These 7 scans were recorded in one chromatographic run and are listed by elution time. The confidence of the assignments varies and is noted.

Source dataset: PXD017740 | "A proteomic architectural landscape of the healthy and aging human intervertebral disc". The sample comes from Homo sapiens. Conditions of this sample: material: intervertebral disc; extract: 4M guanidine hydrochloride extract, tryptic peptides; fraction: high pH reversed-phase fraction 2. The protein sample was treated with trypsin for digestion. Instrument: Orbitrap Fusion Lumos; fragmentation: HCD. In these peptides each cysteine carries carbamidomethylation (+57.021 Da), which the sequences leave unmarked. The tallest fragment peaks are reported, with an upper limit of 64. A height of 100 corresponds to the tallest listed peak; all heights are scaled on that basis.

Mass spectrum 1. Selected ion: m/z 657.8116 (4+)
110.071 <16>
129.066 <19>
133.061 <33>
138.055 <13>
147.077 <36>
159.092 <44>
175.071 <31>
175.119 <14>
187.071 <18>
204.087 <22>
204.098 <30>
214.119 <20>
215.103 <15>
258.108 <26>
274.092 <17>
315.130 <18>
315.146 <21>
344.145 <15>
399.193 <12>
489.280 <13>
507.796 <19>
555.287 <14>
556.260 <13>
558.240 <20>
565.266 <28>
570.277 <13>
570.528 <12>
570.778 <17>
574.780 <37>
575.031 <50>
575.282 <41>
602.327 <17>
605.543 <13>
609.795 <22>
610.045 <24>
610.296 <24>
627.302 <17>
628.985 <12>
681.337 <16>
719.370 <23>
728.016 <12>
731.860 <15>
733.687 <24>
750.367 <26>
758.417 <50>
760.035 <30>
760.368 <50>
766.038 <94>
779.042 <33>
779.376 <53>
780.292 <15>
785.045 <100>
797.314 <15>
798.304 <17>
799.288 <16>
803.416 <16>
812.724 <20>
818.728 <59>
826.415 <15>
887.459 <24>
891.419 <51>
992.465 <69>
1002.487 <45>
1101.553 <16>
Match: SSTGPGEQ(+0.98)LRN(+0.98)ALWHTGDTESQVR (0.60); else SSTGPGEQLR(+0.98)N(+0.98)ALWHTGDTESQVR (0.10); else SSTGPGEQ(+0.98)LR(+0.98)NALWHTGDTESQVR (0.05); else something unlisted (0.25)
Labelled peaks for the first candidate:
110.071 <16> [imm H]
129.066 <19> [?]
133.061 <33> [?]
138.055 <13> [?]
147.077 <36> [a2]
159.092 <44> [imm W]
175.071 <31> [b2]
175.119 <14> [y1]
187.071 <18> [?]
204.087 <22> [?]
204.098 <30> [?]
214.119 <20> [?]
215.103 <15> [?]
258.108 <26> [b3-H2O]
274.092 <17> [?]
315.130 <18> [b4-H2O]
315.146 <21> [?]
344.145 <15> [?]
399.193 <12> [?]
489.280 <13> [y4]
507.796 <19> [?]
555.287 <14> [?]
556.260 <13> [b11-H2O^2]
558.240 <20> [?]
565.266 <28> [b11^2]
570.277 <13> [?]
570.528 <12> [?]
570.778 <17> [?]
574.780 <37> [?]
575.031 <50> [?]
575.282 <41> [?]
602.327 <17> [?]
605.543 <13> [?]
609.795 <22> [?]
610.045 <24> [?]
610.296 <24> [?]
627.302 <17> [?]
628.985 <12> [?]
681.337 <16> [?]
719.370 <23> [y6]
728.016 <12> [?]
731.860 <15> [?]
733.687 <24> [y19^3]
750.367 <26> [b14^2]
758.417 <50> [?]
760.035 <30> [?]
760.368 <50> [?]
766.038 <94> [y20^3]
779.042 <33> [?]
779.376 <53> [?]
780.292 <15> [?]
785.045 <100> [y21^3]
797.314 <15> [?]
798.304 <17> [?]
799.288 <16> [?]
803.416 <16> [?]
812.724 <20> [?]
818.728 <59> [y22^3]
826.415 <15> [?]
887.459 <24> [?]
891.419 <51> [y8]
992.465 <69> [y9]
1002.487 <45> [?]
1101.553 <16> [?]

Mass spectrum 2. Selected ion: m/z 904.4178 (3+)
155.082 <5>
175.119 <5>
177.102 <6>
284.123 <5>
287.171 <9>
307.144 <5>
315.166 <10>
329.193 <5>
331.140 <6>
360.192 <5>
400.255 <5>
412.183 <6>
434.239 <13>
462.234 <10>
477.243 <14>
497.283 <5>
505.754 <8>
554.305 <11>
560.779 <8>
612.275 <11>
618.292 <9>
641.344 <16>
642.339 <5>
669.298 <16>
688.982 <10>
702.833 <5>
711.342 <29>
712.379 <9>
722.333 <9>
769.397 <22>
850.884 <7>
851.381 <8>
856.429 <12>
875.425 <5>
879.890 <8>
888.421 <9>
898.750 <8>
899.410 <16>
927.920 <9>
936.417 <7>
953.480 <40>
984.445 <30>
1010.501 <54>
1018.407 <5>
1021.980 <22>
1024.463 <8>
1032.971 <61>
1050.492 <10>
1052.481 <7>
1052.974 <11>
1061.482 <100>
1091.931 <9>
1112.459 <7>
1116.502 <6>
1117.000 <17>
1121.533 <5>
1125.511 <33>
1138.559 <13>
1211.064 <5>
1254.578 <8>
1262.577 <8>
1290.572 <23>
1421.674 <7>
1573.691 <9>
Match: GFTGLQGLPGPPGPSGDQGASGPAGPSGPR + a calcium ion in place of two protons (+37.947 Da) (site open) (0.40); else something unlisted (0.60)
Labelled peaks:
155.082 <5> [?]
175.119 <5> [y1]
177.102 <6> [a2]
284.123 <5> [?]
287.171 <9> [?]
307.144 <5> [?]
315.166 <10> [?]
329.193 <5> [y3]
331.140 <6> [?]
360.192 <5> [?]
400.255 <5> [?]
412.183 <6> [?]
434.239 <13> [?]
462.234 <10> [?]
477.243 <14> [y11^2]
497.283 <5> [?]
505.754 <8> [y12^2]
554.305 <11> [?]
560.779 <8> [y13-H2O^2]
612.275 <11> [?]
618.292 <9> [?]
641.344 <16> [?]
642.339 <5> [?]
669.298 <16> [?]
688.982 <10> [?]
702.833 <5> [?]
711.342 <29> [?]
712.379 <9> [?]
722.333 <9> [?]
769.397 <22> [?]
850.884 <7> [?]
851.381 <8> [?]
856.429 <12> [?]
875.425 <5> [?]
879.890 <8> [?]
888.421 <9> [?]
898.750 <8> [parent-NH3^3]
899.410 <16> [?]
927.920 <9> [?]
936.417 <7> [?]
953.480 <40> [y11]
984.445 <30> [?]
1010.501 <54> [y12]
1018.407 <5> [?]
1021.980 <22> [?]
1024.463 <8> [?]
1032.971 <61> [?]
1050.492 <10> [?]
1052.481 <7> [?]
1052.974 <11> [?]
1061.482 <100> [?]
1091.931 <9> [?]
1112.459 <7> [?]
1116.502 <6> [?]
1117.000 <17> [?]
1121.533 <5> [y13-NH3]
1125.511 <33> [?]
1138.559 <13> [y13]
1211.064 <5> [?]
1254.578 <8> [?]
1262.577 <8> [?]
1290.572 <23> [?]
1421.674 <7> [?]
1573.691 <9> [b17]

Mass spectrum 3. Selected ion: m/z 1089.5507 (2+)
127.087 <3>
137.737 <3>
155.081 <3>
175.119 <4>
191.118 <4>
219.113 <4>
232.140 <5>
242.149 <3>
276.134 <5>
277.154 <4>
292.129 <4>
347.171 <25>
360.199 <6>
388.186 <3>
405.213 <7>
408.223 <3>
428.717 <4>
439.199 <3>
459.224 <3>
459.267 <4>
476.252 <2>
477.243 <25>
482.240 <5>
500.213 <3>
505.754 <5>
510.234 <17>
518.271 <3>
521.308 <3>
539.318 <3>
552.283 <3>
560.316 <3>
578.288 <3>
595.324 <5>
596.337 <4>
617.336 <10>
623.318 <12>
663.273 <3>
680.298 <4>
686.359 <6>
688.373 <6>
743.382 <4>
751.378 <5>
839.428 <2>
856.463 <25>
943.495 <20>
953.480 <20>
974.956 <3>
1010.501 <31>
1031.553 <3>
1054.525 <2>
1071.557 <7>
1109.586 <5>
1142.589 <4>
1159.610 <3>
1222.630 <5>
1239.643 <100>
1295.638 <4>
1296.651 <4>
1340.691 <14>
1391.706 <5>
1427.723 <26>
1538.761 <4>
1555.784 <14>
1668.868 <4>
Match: AFQYLQSTPAQSPAAGTVQGR (0.99)
Labelled peaks:
127.087 <3> [?]
137.737 <3> [?]
155.081 <3> [?]
175.119 <4> [y1]
191.118 <4> [a2]
219.113 <4> [b2]
232.140 <5> [y2]
242.149 <3> [internal-LQ]
276.134 <5> [internal-FQ]
277.154 <4> [internal-YL]
292.129 <4> [internal-QY]
347.171 <25> [b3]
360.199 <6> [y3]
388.186 <3> [?]
405.213 <7> [internal-QYL]
408.223 <3> [?]
428.717 <4> [?]
439.199 <3> [internal-FQY]
459.224 <3> [?]
459.267 <4> [y4]
476.252 <2> [?]
477.243 <25> [?]
482.240 <5> [a4]
500.213 <3> [?]
505.754 <5> [?]
510.234 <17> [b4]
518.271 <3> [?]
521.308 <3> [?]
539.318 <3> [?]
552.283 <3> [internal-FQYL]
560.316 <3> [y5]
578.288 <3> [?]
595.324 <5> [a5]
596.337 <4> [?]
617.336 <10> [y6]
623.318 <12> [b5]
663.273 <3> [?]
680.298 <4> [?]
686.359 <6> [?]
688.373 <6> [y7]
743.382 <4> [?]
751.378 <5> [b6]
839.428 <2> [?]
856.463 <25> [y9]
943.495 <20> [y10]
953.480 <20> [?]
974.956 <3> [?]
1010.501 <31> [?]
1031.553 <3> [?]
1054.525 <2> [y11-NH3]
1071.557 <7> [y11]
1109.586 <5> [?]
1142.589 <4> [y12]
1159.610 <3> [?]
1222.630 <5> [?]
1239.643 <100> [y13]
1295.638 <4> [?]
1296.651 <4> [?]
1340.691 <14> [y14]
1391.706 <5> [?]
1427.723 <26> [y15]
1538.761 <4> [y16-NH3]
1555.784 <14> [y16]
1668.868 <4> [y17]

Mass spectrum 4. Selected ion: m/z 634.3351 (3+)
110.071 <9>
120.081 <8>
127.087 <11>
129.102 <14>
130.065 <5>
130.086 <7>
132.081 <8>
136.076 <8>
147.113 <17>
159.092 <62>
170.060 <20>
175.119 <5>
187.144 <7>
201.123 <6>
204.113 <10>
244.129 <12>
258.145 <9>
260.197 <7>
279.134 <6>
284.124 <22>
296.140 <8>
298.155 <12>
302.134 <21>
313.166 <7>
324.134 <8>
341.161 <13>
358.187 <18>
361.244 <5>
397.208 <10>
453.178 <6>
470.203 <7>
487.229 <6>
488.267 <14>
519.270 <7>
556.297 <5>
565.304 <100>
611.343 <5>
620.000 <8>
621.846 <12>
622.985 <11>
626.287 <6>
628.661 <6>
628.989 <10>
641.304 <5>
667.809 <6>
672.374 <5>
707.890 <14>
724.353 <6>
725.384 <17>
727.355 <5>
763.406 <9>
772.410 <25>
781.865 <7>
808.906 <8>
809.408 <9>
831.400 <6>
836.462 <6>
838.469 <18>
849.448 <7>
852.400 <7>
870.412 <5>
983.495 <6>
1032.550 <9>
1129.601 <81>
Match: WK(+43.01)EATIPGHLNSYTIK (0.80); else (+43.01)-WKEATIPGHLNSYTIK (0.05)
Labelled peaks for the first candidate:
110.071 <9> [imm H]
120.081 <8> [?]
127.087 <11> [?]
129.102 <14> [y1-H2O]
130.065 <5> [?]
130.086 <7> [y1-NH3]
132.081 <8> [?]
136.076 <8> [imm Y]
147.113 <17> [y1]
159.092 <62> [imm W]
170.060 <20> [?]
175.119 <5> [?]
187.144 <7> [?]
201.123 <6> [?]
204.113 <10> [?]
244.129 <12> [?]
258.145 <9> [?]
260.197 <7> [y2]
279.134 <6> [?]
284.124 <22> [internal-EAT-H2O]
296.140 <8> [?]
298.155 <12> [?]
302.134 <21> [internal-EAT]
313.166 <7> [?]
324.134 <8> [?]
341.161 <13> [b2-NH3]
358.187 <18> [b2]
361.244 <5> [y3]
397.208 <10> [?]
453.178 <6> [?]
470.203 <7> [b3-NH3]
487.229 <6> [b3]
488.267 <14> [y8^2]
519.270 <7> [internal-PGHLN]
556.297 <5> [y10-H2O^2]
565.304 <100> [y10^2]
611.343 <5> [y5]
620.000 <8> [?]
621.846 <12> [y11^2]
622.985 <11> [?]
626.287 <6> [?]
628.661 <6> [parent-NH3^3]
628.989 <10> [?]
641.304 <5> [b5-H2O]
667.809 <6> [?]
672.374 <5> [y12^2]
707.890 <14> [y13^2]
724.353 <6> [?]
725.384 <17> [y6]
727.355 <5> [?]
763.406 <9> [y14-H2O^2]
772.410 <25> [?]
781.865 <7> [?]
808.906 <8> [?]
809.408 <9> [?]
831.400 <6> [?]
836.462 <6> [?]
838.469 <18> [y7]
849.448 <7> [y15-NH3^2]
852.400 <7> [?]
870.412 <5> [?]
983.495 <6> [?]
1032.550 <9> [y9]
1129.601 <81> [y10]

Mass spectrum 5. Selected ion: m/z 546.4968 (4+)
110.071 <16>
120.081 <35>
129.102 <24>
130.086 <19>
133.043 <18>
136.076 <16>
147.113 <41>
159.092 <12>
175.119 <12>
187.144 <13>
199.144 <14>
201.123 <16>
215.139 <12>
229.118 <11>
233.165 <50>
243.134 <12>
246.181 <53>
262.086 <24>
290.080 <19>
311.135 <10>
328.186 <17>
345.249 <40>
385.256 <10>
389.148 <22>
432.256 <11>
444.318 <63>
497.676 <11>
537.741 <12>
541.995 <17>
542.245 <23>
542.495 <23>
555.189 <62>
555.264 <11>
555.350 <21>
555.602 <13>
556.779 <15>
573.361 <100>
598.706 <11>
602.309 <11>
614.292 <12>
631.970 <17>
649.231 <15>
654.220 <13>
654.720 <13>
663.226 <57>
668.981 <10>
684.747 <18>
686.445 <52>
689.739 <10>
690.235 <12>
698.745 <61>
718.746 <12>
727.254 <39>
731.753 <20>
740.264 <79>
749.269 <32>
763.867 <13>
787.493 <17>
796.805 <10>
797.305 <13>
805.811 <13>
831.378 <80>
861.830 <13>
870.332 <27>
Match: CEVMHGIEDSEATLEVVVK + a calcium ion in place of two protons (+37.947 Da) (site open) (0.90)
Labelled peaks:
110.071 <16> [imm H]
120.081 <35> [?]
129.102 <24> [y1-H2O]
130.086 <19> [y1-NH3]
133.043 <18> [a1]
136.076 <16> [?]
147.113 <41> [y1]
159.092 <12> [?]
175.119 <12> [?]
187.144 <13> [internal-TL-CO]
199.144 <14> [internal-VV]
201.123 <16> [internal-EV-CO]
215.139 <12> [internal-TL]
229.118 <11> [internal-EV]
233.165 <50> [?]
243.134 <12> [internal-LE]
246.181 <53> [y2]
262.086 <24> [a2]
290.080 <19> [b2]
311.135 <10> [?]
328.186 <17> [internal-EVV]
345.249 <40> [y3]
385.256 <10> [?]
389.148 <22> [b3]
432.256 <11> [?]
444.318 <63> [y4]
497.676 <11> [b8^2]
537.741 <12> [?]
541.995 <17> [parent-H2O^4]
542.245 <23> [parent-NH3^4]
542.495 <23> [parent-NH3^4+i]
555.189 <62> [b9^2]
555.264 <11> [y15^3]
555.350 <21> [y5-H2O]
555.602 <13> [y15^3+i]
556.779 <15> [?]
573.361 <100> [y5]
598.706 <11> [b10^2]
602.309 <11> [?]
614.292 <12> [?]
631.970 <17> [y17^3]
649.231 <15> [?]
654.220 <13> [b11-H2O^2]
654.720 <13> [b11-H2O^2+i]
663.226 <57> [b11^2]
668.981 <10> [?]
684.747 <18> [?]
686.445 <52> [y6]
689.739 <10> [b12-H2O^2]
690.235 <12> [b12-H2O^2+i]
698.745 <61> [b12^2]
718.746 <12> [?]
727.254 <39> [?]
731.753 <20> [?]
740.264 <79> [b13-H2O^2]
749.269 <32> [b13^2]
763.867 <13> [y14^2]
787.493 <17> [y7]
796.805 <10> [b14-H2O^2]
797.305 <13> [b14-H2O^2+i]
805.811 <13> [b14^2]
831.378 <80> [?]
861.830 <13> [?]
870.332 <27> [b15^2]

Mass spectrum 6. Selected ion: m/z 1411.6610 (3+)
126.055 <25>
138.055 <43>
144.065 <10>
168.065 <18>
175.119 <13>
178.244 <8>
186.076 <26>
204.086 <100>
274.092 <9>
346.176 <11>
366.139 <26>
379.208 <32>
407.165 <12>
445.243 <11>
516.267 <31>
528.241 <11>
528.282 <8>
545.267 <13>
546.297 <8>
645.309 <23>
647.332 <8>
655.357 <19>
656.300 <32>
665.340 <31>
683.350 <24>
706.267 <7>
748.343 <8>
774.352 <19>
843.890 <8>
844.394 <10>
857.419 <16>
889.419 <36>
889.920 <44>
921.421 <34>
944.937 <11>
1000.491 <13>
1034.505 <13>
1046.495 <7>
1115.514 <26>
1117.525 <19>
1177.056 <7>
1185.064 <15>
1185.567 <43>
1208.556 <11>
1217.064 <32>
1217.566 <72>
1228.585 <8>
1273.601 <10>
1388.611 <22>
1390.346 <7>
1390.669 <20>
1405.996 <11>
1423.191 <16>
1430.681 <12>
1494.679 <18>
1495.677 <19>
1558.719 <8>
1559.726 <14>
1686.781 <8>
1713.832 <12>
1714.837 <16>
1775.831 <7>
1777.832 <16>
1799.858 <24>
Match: TPFVTHPGYDTGN(+0.98)GIQLPGTSGQQ(+0.98)PSVGQQM(+15.99)IFEEHGFR (0.55); else TPFVTHPGYDTGN(+0.98)GIQLPGTSGQ(+0.98)QPSVGQQM(+15.99)IFEEHGFR (0.40)
Labelled peaks for the first candidate:
126.055 <25> [?]
138.055 <43> [?]
144.065 <10> [?]
168.065 <18> [?]
175.119 <13> [y1]
178.244 <8> [?]
186.076 <26> [?]
204.086 <100> [?]
274.092 <9> [?]
346.176 <11> [b3]
366.139 <26> [?]
379.208 <32> [y3]
407.165 <12> [?]
445.243 <11> [b4]
516.267 <31> [y4]
528.241 <11> [internal-PGTSGQ]
528.282 <8> [b5-H2O]
545.267 <13> [?]
546.297 <8> [b5]
645.309 <23> [y5]
647.332 <8> [?]
655.357 <19> [a6]
656.300 <32> [?]
665.340 <31> [b6-H2O]
683.350 <24> [b6]
706.267 <7> [?]
748.343 <8> [?]
774.352 <19> [y6]
843.890 <8> [b16^2]
844.394 <10> [b16^2+i]
857.419 <16> [y15-CH4SO^2]
889.419 <36> [y15^2]
889.920 <44> [y15^2+i]
921.421 <34> [y7]
944.937 <11> [y16-H2O^2]
1000.491 <13> [b9]
1034.505 <13> [y8]
1046.495 <7> [?]
1115.514 <26> [b10]
1117.525 <19> [?]
1177.056 <7> [?]
1185.064 <15> [?]
1185.567 <43> [?]
1208.556 <11> [y22-H2O^2]
1217.064 <32> [?]
1217.566 <72> [y22^2]
1228.585 <8> [?]
1273.601 <10> [?]
1388.611 <22> [b13]
1390.346 <7> [?]
1390.669 <20> [?]
1405.996 <11> [?]
1423.191 <16> [y26^2]
1430.681 <12> [y12-CH4SO]
1494.679 <18> [y12]
1495.677 <19> [y12+i]
1558.719 <8> [b15]
1559.726 <14> [y29^2]
1686.781 <8> [b16]
1713.832 <12> [y15-CH4SO]
1714.837 <16> [y15-CH4SO+i]
1775.831 <7> [?]
1777.832 <16> [y15]
1799.858 <24> [b17]

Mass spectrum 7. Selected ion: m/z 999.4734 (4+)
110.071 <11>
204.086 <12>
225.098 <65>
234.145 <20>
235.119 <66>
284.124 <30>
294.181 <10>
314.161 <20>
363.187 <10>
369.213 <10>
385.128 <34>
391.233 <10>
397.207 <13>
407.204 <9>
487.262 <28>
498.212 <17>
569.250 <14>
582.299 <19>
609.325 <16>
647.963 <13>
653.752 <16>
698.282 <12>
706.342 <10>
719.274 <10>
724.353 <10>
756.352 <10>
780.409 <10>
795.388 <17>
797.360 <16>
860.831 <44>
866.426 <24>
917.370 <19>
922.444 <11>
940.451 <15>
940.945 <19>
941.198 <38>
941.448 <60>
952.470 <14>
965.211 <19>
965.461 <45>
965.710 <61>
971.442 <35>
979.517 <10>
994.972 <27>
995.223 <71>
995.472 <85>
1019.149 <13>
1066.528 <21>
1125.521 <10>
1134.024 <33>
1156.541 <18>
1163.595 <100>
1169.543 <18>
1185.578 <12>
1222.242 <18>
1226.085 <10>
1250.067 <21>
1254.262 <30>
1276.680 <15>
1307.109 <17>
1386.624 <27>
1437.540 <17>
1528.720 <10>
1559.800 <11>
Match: HPPPVPAEDPAAFSMLAPLDPLGHNYGVYTVTDQSPR plus a calcium ion in place of two protons (+37.947 Da), site not determined (0.40); else something unlisted (0.60)
Labelled peaks:
110.071 <11> [imm H]
204.086 <12> [?]
225.098 <65> [?]
234.145 <20> [?]
235.119 <66> [b2]
284.124 <30> [internal-DPA]
294.181 <10> [internal-PPV]
314.161 <20> [b3-H2O]
363.187 <10> [?]
369.213 <10> [?]
385.128 <34> [?]
391.233 <10> [internal-PPPV]
397.207 <13> [internal-VPAE]
407.204 <9> [?]
487.262 <28> [y4]
498.212 <17> [?]
569.250 <14> [?]
582.299 <19> [?]
609.325 <16> [?]
647.963 <13> [?]
653.752 <16> [?]
698.282 <12> [?]
706.342 <10> [?]
719.274 <10> [?]
724.353 <10> [?]
756.352 <10> [y20^3]
780.409 <10> [?]
795.388 <17> [?]
797.360 <16> [?]
860.831 <44> [?]
866.426 <24> [?]
917.370 <19> [?]
922.444 <11> [b9-H2O]
940.451 <15> [b9]
940.945 <19> [y35^4]
941.198 <38> [y35^4+i]
941.448 <60> [y35^4+2i]
952.470 <14> [y17^2]
965.211 <19> [y36^4]
965.461 <45> [y36^4+i]
965.710 <61> [y36^4+2i]
971.442 <35> [?]
979.517 <10> [?]
994.972 <27> [parent-H2O^4]
995.223 <71> [parent-NH3^4]
995.472 <85> [parent-NH3^4+i]
1019.149 <13> [y28^3]
1066.528 <21> [?]
1125.521 <10> [y20-NH3^2]
1134.024 <33> [y20^2]
1156.541 <18> [y32^3]
1163.595 <100> [?]
1169.543 <18> [y21^2]
1185.578 <12> [?]
1222.242 <18> [?]
1226.085 <10> [y22^2]
1250.067 <21> [?]
1254.262 <30> [y35^3]
1276.680 <15> [?]
1307.109 <17> [?]
1386.624 <27> [?]
1437.540 <17> [?]
1528.720 <10> [?]
1559.800 <11> [?]